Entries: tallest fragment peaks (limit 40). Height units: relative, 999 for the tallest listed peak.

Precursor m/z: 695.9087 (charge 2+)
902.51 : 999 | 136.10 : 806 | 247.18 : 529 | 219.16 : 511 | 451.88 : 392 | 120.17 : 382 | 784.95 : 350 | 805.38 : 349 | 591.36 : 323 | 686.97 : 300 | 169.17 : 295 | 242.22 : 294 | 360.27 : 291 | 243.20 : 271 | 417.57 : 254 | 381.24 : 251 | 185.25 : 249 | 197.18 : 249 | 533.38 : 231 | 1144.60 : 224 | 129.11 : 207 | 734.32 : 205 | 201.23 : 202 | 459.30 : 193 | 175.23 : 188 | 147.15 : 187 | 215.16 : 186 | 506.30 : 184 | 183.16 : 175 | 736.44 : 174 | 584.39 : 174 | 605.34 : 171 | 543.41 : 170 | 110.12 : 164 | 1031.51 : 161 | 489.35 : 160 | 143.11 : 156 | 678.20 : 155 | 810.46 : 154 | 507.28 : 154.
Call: FVLEPTLPLPHK (firm)
PTMs: none
Molecular formula: C68H107N15O16
Theoretical neutral mass: 1389.8020 Da
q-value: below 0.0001
Order taken from the database: F1-V2, T6-L7, P8-L9, P10-H11
Peak labels: 110.12 Imm-H, 129.11 y1-H2O, 147.15 y1, 219.16 a2, 247.18 b2, 360.27 b3, 381.24 y3, 451.88 y8 2+, 489.35 b4, 591.36 y5, 686.97 parent-H2O 2+, 805.38 y7, 902.51 y8, 1031.51 y9, 1144.60 y10

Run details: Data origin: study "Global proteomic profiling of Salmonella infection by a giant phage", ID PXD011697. Source species: Salmonella phage SPN3US. Cleavage enzyme: trypsin. Mass spectrometer: Orbitrap Fusion Lumos. Expect fragment mass errors of up to 0.5 m/z.